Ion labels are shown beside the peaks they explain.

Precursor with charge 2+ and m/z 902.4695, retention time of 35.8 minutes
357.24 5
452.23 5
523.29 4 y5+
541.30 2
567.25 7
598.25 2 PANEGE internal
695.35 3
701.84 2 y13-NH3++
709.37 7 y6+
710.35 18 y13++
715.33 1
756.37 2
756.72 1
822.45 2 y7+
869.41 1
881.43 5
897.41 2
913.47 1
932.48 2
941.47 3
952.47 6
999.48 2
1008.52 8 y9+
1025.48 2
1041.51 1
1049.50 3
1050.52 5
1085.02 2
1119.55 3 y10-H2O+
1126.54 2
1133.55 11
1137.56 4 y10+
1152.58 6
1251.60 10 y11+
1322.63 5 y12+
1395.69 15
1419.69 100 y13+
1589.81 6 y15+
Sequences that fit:
- ITAVPANEGEIWGATFK (0.99)
Modifications: none | Share of listed intensity explained: 64% | Bond coverage: 9 of 16 | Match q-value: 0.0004

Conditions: Origin (species): Arabidopsis thaliana. Protease: trypsin. Instrument for these spectra: Q Exactive.